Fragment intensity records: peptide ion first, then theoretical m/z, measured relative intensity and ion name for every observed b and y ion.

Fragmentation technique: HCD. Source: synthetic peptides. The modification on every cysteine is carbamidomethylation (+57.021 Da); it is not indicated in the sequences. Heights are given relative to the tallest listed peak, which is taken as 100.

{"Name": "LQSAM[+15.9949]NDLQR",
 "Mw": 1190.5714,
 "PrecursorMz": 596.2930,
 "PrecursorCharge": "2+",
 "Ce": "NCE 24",
 "msms": [[175.119, 10, "y1+"], [242.150, 50, "b2+"], [303.178, 7, "y2+"], [329.182, 9, "b3+"], [416.262, 5, "y3+"], [475.722, 4, "y8++"], [531.289, 3, "y4+"], [539.751, 14, "y9++"], [645.331, 6, "y5+"], [792.367, 9, "y6+"], [863.404, 14, "y7+"], [950.436, 100, "y8+"]]}

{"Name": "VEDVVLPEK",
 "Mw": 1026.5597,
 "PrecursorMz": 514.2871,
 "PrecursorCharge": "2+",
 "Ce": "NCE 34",
 "msms": [[147.113, 7, "y1+"], [229.118, 26, "b2+"], [276.155, 5, "y2+"], [344.145, 24, "b3+"], [373.208, 100, "y3+"], [443.214, 8, "b4+"], [486.292, 23, "y4+"], [585.361, 13, "y5+"], [684.429, 7, "y6+"], [799.456, 34, "y7+"], [928.499, 14, "y8+"]]}

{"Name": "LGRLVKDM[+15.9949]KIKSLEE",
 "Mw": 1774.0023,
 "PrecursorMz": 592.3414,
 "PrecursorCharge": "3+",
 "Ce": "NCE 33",
 "msms": [[148.060, 100, "y1+"], [171.113, 4, "b2+"], [277.103, 19, "y2+"], [327.214, 12, "b3+"], [334.234, 8, "b6++"], [391.748, 31, "b7++"], [423.750, 8, "y7++"], [440.298, 8, "b4+"], [465.266, 31, "b8++"], [477.219, 4, "y4+"], [497.268, 19, "y8++"], [529.313, 31, "b9++"], [539.366, 31, "b5+"], [554.781, 8, "y9++"], [585.855, 27, "b10++"], [605.314, 19, "y5+"], [649.902, 15, "b11++"], [667.461, 31, "b6+"], [693.419, 15, "b12++"], [749.961, 31, "b13++"], [782.488, 96, "b7+"], [814.482, 27, "b14++"], [846.493, 12, "y7+"], [929.524, 4, "b8+"]]}

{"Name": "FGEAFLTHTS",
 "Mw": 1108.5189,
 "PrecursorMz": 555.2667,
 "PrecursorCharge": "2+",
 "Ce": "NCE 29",
 "msms": [[205.097, 100, "b2+"], [334.140, 84, "b3+"], [344.156, 34, "y3+"], [405.177, 33, "b4+"], [445.204, 47, "y4+"], [558.288, 55, "y5+"], [705.357, 79, "y6+"], [776.394, 71, "y7+"], [905.436, 35, "y8+"], [962.458, 81, "y9+"]]}

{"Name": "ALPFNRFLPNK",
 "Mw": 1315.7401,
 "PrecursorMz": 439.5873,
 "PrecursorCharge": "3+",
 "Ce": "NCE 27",
 "msms": [[147.113, 4, "y1+"], [185.128, 11, "b2+"], [261.156, 2, "y2+"], [358.208, 17, "y3+"], [444.756, 4, "y7++"], [518.290, 16, "y8++"], [566.817, 100, "y9++"], [888.505, 2, "y7+"], [1035.573, 2, "y8+"]]}

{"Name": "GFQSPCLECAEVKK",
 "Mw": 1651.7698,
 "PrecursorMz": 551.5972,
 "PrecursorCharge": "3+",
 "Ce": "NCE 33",
 "msms": [[147.113, 14, "y1+"], [205.097, 29, "b2+"], [275.208, 19, "y2+"], [333.156, 8, "b3+"], [367.697, 3, "y6++"], [374.276, 13, "y3+"], [420.188, 4, "b4+"], [432.218, 1, "y7++"], [488.760, 3, "y8++"], [503.319, 7, "y4+"], [568.776, 15, "y9++"], [574.356, 10, "y5+"], [617.302, 100, "y10++"], [660.818, 43, "y11++"], [724.847, 3, "y12++"], [734.387, 23, "y6+"], [863.429, 25, "y7+"], [976.513, 17, "y8+"], [1136.544, 12, "y9+"], [1233.597, 13, "y10+"]]}

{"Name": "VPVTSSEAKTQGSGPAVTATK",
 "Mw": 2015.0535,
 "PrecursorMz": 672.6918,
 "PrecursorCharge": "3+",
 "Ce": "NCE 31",
 "msms": [[147.113, 6, "y1+"], [197.128, 62, "b2+"], [248.160, 11, "y2+"], [296.197, 12, "b3+"], [319.198, 7, "y3+"], [344.205, 3, "y7++"], [397.245, 6, "b4+"], [420.245, 17, "y4+"], [484.277, 1, "b5+"], [500.769, 1, "b10++"], [519.314, 4, "y5+"], [559.296, 2, "y12++"], [590.351, 1, "y6+"], [623.344, 7, "y13++"], [658.862, 11, "y14++"], [687.404, 7, "y7+"], [700.351, 3, "b7+"], [723.383, 5, "y15++"], [744.425, 10, "y8+"], [749.381, 3, "b16++"], [766.899, 15, "y16++"], [771.388, 4, "b8+"], [810.415, 33, "y17++"], [831.457, 7, "y9+"], [860.939, 100, "y18++"], [888.479, 25, "y10+"], [899.483, 2, "b9+"], [910.473, 40, "y19++"], [959.000, 13, "y20++"], [1000.531, 2, "b10+"], [1016.537, 7, "y11+"], [1117.585, 14, "y12+"], [1245.680, 3, "y13+"], [1316.717, 1, "y14+"]]}

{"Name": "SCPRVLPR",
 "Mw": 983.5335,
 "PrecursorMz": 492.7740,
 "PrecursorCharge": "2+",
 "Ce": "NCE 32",
 "msms": [[175.119, 78, "y1+"], [248.070, 89, "b2+"], [272.172, 35, "y2+"], [300.650, 4, "b5++"], [357.192, 4, "b6++"], [369.243, 100, "y6++"], [385.256, 22, "y3+"], [405.718, 2, "b7++"], [449.258, 11, "y7++"], [484.324, 37, "y4+"], [501.224, 24, "b4+"], [600.292, 22, "b5+"], [713.376, 89, "b6+"], [737.478, 9, "y6+"], [810.429, 20, "b7+"]]}

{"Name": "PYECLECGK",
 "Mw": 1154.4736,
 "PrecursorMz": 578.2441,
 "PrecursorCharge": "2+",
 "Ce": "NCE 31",
 "msms": [[147.113, 22, "y1+"], [204.134, 23, "y2+"], [261.123, 51, "b2+"], [364.165, 56, "y3+"], [390.166, 21, "b3+"], [493.208, 26, "y4+"], [529.718, 4, "y8++"], [550.197, 8, "b4+"], [606.292, 19, "y5+"], [663.281, 5, "b5+"], [766.322, 48, "y6+"], [792.323, 7, "b6+"], [895.365, 100, "y7+"], [952.354, 2, "b7+"], [1058.428, 74, "y8+"]]}

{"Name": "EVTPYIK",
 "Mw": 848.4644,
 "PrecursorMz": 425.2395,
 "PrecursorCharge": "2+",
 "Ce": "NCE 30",
 "msms": [[147.113, 19, "y1+"], [229.118, 5, "b2+"], [260.197, 28, "y2+"], [260.660, 33, "y4++"], [311.184, 15, "y5++"], [423.260, 22, "y3+"], [520.313, 100, "y4+"], [621.361, 41, "y5+"], [720.429, 2, "y6+"]]}

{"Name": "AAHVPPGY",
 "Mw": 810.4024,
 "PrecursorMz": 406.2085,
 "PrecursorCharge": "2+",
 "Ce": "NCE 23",
 "msms": [[182.081, 97, "y1+"], [238.634, 17, "b5++"], [239.103, 10, "y2+"], [280.140, 26, "b3+"], [287.161, 21, "b6++"], [315.672, 7, "b7++"], [336.155, 32, "y3+"], [379.209, 100, "b4+"], [433.208, 51, "y4+"], [476.262, 62, "b5+"], [532.277, 2, "y5+"], [573.314, 8, "b6+"], [630.336, 94, "b7+"], [669.336, 2, "y6+"], [740.373, 1, "y7+"]]}